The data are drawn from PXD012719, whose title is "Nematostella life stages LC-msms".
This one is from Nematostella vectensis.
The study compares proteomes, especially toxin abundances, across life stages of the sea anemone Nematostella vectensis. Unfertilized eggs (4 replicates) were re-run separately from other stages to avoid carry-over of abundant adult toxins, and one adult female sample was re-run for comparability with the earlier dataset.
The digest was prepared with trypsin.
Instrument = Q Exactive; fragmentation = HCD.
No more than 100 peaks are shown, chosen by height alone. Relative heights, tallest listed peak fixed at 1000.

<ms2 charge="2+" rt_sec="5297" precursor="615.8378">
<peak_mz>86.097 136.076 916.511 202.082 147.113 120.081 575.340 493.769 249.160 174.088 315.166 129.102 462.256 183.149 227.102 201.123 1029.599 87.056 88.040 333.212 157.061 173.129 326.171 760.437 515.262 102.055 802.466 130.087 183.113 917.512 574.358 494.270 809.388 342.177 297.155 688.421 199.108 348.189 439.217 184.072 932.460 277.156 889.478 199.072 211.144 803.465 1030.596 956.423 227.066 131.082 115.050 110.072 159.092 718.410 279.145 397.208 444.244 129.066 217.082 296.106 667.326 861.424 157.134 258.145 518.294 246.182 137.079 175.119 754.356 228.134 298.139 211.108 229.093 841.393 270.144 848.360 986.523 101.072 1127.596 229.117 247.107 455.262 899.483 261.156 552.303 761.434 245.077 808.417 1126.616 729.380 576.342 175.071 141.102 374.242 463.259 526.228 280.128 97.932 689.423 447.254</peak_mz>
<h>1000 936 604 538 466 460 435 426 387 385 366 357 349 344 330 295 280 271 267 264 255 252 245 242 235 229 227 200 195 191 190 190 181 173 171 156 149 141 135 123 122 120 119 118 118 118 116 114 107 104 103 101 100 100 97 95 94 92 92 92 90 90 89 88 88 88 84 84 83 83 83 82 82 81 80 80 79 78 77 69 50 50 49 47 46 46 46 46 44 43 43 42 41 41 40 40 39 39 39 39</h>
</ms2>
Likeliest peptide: NSLNNLIESVK (confidence 99%)
Calculated mass: 1229.6616 Da
Error: -0.4 ppm
Matched intensity: 44%
Backbone bonds with an ion: 9 of 10
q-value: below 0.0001
Neutral mass: 1229.661 Da
Fragment matches: 147.113 (y1); 246.182 (y2); 333.212 (y3); 462.256 (y4); 575.340 (y5); 688.421 (y6); 802.466 (y7); 916.511 (y8); 1029.599 (y9); 202.082 (b2); 315.166 (b3); 129.102 (y1-18); 130.087 (y1-17); 444.244 (y4-18); 899.483 (y8-17); 184.072 (b2-18); 297.155 (b3-18); 298.139 (b3-17); 526.228 (b5-17); 87.056 (a1); 174.088 (a2); 342.177 (internal-LNN); 455.262 (internal-LNNL); 86.097 (imm(L/I)); 102.055 (imm(E)); 463.259 (y4 iso1); 576.342 (y5 iso1); 689.423 (y6 iso1); 803.465 (y7 iso1); 917.512 (y8 iso1); 1030.596 (y9 iso1)